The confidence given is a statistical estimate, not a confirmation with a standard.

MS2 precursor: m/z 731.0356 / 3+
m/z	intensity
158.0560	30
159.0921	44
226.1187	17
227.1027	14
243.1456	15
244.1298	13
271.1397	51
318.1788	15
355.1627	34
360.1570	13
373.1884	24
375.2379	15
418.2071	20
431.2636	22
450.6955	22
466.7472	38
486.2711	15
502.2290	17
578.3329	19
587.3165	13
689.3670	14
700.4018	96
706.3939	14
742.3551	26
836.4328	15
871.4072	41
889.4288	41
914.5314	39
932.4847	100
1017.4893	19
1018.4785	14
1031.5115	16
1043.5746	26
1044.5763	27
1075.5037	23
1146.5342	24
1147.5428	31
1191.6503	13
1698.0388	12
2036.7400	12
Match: [+43.0058]-FLVHDSFWALPEQFLGNK
Estimated confidence: moderate, 80%
Peak annotations: y3 at 318.1788 | y4 at 431.2636 | y5 at 578.3329 | y6 at 706.3939 | y8 at 932.4847 | y8^2 at 466.7472 | b6 at 742.3551 | b7 at 889.4288 | b8 at 1075.5037 | b9 at 1146.5342 | y2-H2O at 243.1456 | y2-NH3 at 244.1298 | y6-NH3 at 689.3670 | b7-H2O at 871.4072 | a3 at 375.2379 | int. PE at 227.1027 | int. PEQ at 355.1627 | int. PEQF at 502.2290 | imm W at 159.0921 | b9 isotope at 1147.5428

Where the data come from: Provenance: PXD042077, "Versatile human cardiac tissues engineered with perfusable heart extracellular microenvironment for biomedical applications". Species: Sus scrofa domesticus. Experimental condition: material: decellularized heart extracellular matrix hydrogel. Proteins were cut into peptides with trypsin. Which instrument and fragmentation? Q Exactive HF and HCD.